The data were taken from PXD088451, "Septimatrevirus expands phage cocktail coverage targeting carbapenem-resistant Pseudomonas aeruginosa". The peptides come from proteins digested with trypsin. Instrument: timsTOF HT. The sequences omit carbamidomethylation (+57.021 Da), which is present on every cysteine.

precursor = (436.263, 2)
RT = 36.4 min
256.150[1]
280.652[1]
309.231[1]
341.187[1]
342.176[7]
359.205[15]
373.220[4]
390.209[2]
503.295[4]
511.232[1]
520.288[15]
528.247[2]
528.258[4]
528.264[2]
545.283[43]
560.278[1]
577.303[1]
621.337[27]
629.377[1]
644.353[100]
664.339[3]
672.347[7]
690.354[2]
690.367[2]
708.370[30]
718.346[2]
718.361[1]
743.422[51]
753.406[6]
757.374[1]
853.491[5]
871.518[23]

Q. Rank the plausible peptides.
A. KVVWPSR (very strong)

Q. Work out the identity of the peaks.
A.
- y3, 359.21
- y4, 545.28
- y5, 644.35
- y6, 743.42
- y3-H2O, 341.19
- y3-NH3, 342.18
- y4-NH3, 528.26
- b3-H2O, 309.23
- parent, 871.52

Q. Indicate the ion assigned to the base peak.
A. m/z 644.353 is identified as y5, representing the last 5 residues (VWPSR), charge 1+.

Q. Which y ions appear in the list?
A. y3, y4, y5 and y6.

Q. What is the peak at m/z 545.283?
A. For m/z 545.283, the assignment is y4: the last 4 residues (WPSR), charge 1+.

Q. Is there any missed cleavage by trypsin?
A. 1 missed, following K1.